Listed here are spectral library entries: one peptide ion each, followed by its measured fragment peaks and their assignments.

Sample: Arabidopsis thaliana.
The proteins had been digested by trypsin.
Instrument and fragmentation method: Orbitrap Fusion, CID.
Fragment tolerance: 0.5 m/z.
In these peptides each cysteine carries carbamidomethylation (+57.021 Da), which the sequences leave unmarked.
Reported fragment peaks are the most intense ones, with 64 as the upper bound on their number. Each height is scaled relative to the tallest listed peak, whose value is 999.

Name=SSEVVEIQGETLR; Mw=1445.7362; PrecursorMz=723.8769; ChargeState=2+
# m/z  INTENSITY  assignment
403.3  107  b(4)
502.3  154  b(5)
543.4  68
575.4  402  y(5)
588.1  340
591.9  109
603.3  75  a(6)
609.3  85
609.9  310
610.3  161
631.1  129
631.6  69
634.2  72
635.3  81
642.3  104
648.2  93
652.0  68
653.6  143
659.8  217
660.2  310
666.4  80
667.2  126
668.9  107
669.5  195
671.4  151
674.6  99
675.2  83
679.1  102
682.6  98
685.7  83
687.1  108
687.8  146
688.3  203
688.7  201
689.1  175
690.7  98
696.4  74
697.3  192
698.0  151
699.5  124
702.1  228
702.8  77
703.4  296  y(6)
704.1  117
705.2  265
705.7  589
706.2  289
706.8  108
707.3  88
708.7  99
710.6  126
711.4  125
711.9  101
712.4  140
713.8  74
714.2  539
714.8  999  p-H2O 2+
715.3  194
816.5  180  y(7)
872.4  230  b(8)
912.4  69  b(9)-NH3
929.5  78  b(9)
945.6  297  y(8)
1044.5  159  y(9)
//
Confidence in the match: very high

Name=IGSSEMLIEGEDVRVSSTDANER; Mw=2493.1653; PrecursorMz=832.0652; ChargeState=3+
# m/z  INTENSITY  assignment
489.2  264  y(4)
568.0  261  y(10) 2+
617.1  293
617.7  405  y(11) 2+
700.7  245
717.8  347
718.3  247  b(7)
739.3  235  y(13) 2+
754.4  241
761.6  452
762.1  358
767.9  885  y(14) 2+
768.5  222
774.8  360
775.5  294  y(21) 3+ or y(7)-NH3
779.3  313
781.8  298
782.3  344
787.3  638
787.7  999
788.1  679
788.5  496
790.6  259
793.3  209
794.3  914
794.7  729  y(22) 3+
795.2  321
795.8  198
797.1  540
799.6  231  b(15)-H2O 2+
800.8  240
803.0  195
805.4  308
805.9  352
809.1  200
811.4  190
813.3  346
814.3  990
815.0  242
819.9  463
820.4  396
821.6  199
822.6  507
823.3  385
879.6  210
888.8  612
889.4  710  y(16) 2+
945.5  442  y(17) 2+
945.9  220
946.3  246
949.9  348
980.6  244
983.6  211
1011.0  793  y(18) 2+
1011.4  418
1097.3  209
1098.2  214
1118.8  192
1119.2  190  y(20) 2+
1133.0  285
1133.6  194
1191.1  381  y(22) 2+
1191.5  332
1261.6  188  b(12)
//
Confidence in the match: very high